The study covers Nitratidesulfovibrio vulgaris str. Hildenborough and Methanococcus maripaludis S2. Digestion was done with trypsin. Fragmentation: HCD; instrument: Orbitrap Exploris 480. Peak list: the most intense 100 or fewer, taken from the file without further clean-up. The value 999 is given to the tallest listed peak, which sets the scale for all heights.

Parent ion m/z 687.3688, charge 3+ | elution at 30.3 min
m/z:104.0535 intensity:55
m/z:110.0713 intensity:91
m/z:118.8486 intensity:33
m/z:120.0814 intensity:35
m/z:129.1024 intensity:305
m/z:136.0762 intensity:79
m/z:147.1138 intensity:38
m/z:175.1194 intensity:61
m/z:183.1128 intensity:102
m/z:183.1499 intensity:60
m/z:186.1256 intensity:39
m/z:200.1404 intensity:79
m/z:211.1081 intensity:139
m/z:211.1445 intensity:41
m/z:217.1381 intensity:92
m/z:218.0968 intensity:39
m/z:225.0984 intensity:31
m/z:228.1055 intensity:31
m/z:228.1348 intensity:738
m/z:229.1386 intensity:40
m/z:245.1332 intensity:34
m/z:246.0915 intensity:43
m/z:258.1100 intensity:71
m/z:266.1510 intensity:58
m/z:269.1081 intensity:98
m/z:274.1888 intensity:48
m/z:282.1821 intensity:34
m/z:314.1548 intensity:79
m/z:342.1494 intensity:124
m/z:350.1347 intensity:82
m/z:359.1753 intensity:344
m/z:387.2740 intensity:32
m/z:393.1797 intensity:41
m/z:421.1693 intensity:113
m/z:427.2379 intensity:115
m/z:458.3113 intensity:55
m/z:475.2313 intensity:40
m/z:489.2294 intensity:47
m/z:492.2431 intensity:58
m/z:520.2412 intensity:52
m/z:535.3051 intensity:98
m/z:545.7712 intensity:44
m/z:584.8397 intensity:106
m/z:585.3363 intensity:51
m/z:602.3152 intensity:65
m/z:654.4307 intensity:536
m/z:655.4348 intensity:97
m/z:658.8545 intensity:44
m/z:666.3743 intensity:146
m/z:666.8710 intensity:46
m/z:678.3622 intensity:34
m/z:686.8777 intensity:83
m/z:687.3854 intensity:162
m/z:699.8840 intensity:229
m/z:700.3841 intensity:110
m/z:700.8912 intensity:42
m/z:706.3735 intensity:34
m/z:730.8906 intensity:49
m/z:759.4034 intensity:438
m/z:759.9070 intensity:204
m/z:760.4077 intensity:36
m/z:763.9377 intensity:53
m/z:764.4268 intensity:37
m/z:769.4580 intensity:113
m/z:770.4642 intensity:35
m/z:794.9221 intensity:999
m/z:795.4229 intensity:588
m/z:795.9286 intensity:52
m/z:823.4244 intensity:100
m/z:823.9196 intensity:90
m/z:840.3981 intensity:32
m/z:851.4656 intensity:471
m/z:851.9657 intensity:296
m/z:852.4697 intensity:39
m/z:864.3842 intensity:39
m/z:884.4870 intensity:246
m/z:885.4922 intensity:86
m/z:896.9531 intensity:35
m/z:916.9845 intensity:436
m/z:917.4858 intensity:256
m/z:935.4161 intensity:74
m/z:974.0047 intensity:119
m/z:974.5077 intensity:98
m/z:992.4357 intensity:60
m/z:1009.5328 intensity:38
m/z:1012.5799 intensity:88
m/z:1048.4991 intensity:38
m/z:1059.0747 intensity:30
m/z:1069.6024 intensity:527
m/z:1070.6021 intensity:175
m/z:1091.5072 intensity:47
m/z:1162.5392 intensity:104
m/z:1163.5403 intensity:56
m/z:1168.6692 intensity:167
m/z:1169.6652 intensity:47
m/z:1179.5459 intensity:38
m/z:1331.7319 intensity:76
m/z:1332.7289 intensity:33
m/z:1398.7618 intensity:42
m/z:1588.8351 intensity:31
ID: LNMIAGEYVGKDDPVAIVR
Posterior probability: 0.99
Chemical formula: C91H150N24O28S
Calculated monoisotopic mass: 2059.0772 Da
Precursor error: +3.6 ppm
Intensity explained: 74%
Species: Methanococcus maripaludis
Measured neutral mass: 2059.085 Da
Assignments:
mz,ion
104.0535,Imm-M
136.0762,Imm-Y
175.1194,y1
186.1256,int GK
200.1404,a2
211.1081,b2-17
217.1381,int MI-28
218.0968,int NM-28
228.1348,b2
229.1386,b2 13C
245.1332,int MI
246.0915,int NM
258.1100,int AGE
274.1888,y2
342.1494,b3-17
350.1347,int GEY
359.1753,b3
387.2740,y3
421.1693,int AGEY
458.3113,y4
535.3051,y10(2+)
584.8397,y11(2+)
585.3363,y11(2+) 13C
654.4307,y6
655.4348,y6 13C
666.3743,y12(2+)
666.8710,y12(2+) 13C
730.8906,y13(2+)
759.4034,y14(2+)
759.9070,y14(2+) 13C
760.4077,y14(2+) 13C2
769.4580,y7
770.4642,y7 13C
794.9221,y15(2+)
795.4229,y15(2+) 13C
795.9286,y15(2+) 13C2
851.4656,y16(2+)
851.9657,y16(2+) 13C
852.4697,y16(2+) 13C2
884.4870,y8
885.4922,y8 13C
916.9845,y17(2+)
917.4858,y17(2+) 13C
974.0047,y18(2+)
974.5077,y18(2+) 13C
1012.5799,y9
1069.6024,y10
1070.6021,y10 13C
1168.6692,y11
1169.6652,y11 13C
1331.7319,y12
1332.7289,y12 13C
1588.8351,y15